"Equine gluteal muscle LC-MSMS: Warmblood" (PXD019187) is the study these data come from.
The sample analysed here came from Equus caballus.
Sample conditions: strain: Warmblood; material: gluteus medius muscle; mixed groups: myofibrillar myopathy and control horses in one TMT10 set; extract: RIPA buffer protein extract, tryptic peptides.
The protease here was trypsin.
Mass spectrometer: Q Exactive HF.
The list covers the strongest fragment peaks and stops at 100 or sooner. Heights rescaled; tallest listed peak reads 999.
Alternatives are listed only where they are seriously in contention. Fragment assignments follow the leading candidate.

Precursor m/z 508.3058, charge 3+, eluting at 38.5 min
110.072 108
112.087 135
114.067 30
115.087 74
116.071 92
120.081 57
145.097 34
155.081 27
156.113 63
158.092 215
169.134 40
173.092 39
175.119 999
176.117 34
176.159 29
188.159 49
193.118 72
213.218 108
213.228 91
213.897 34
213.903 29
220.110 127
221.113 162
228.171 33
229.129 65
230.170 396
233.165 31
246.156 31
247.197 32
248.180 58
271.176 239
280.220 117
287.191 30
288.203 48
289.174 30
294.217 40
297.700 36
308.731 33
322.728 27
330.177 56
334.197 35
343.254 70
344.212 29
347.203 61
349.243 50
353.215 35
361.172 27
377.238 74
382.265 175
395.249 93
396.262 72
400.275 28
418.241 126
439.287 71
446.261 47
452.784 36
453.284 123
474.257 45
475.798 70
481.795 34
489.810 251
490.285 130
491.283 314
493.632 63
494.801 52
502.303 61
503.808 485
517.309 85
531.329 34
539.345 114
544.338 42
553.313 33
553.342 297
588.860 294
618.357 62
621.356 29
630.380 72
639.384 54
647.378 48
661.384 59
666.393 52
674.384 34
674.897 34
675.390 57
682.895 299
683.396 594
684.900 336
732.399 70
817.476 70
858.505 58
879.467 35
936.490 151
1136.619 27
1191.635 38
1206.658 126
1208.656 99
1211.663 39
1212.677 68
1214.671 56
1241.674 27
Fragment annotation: y1 at 175.119 | b5 2+ at 503.808 | intact tag at 230.170 | b6 2+ at 553.342 | b7 2+ at 588.860 | y1-NH3 at 158.092 | y9 at 936.490 | imm R-NH3 at 112.087 | y4 at 418.241 | b4 2+ at 453.284 | y5 at 517.309 | b3 2+ at 396.262 | b8-H2O 2+ at 630.380 | y7 at 732.399 | y2-NH3 at 229.129 | y6 at 618.357 | p-H2O 3+ at 502.303 | y3 at 347.203 | imm F at 120.081 | y3-NH3 at 330.177 | b8 2+ at 639.384 | b5-H2O 2+ at 494.801 | b9-NH3 2+ at 666.393 | b6-H2O 2+ at 544.338 | b1 2+ at 294.217 | y8 at 879.467 | b9 2+ at 674.897 | y2 at 246.156 | b2 2+ at 322.728
ID: (tmt)-K(tmt)GFNTVATAR
Match confidence: secure
Modified residues: a TMT 6/10/11-plex tag on the N-terminus and a TMT 6/10/11-plex tag on K1
Chemical formula: C62[13C]8H117N17[15N]2O18
Calculated mass: 1521.9033 Da
Precursor mass error: -5.1 ppm
Bond coverage: 9 of 9
Protein match: Epoxide hydrolase 1 (EPHX1, A0A9L0TSG4)
Location: 300-309
Neutral mass: 1521.896 Da
Order taken from the database: none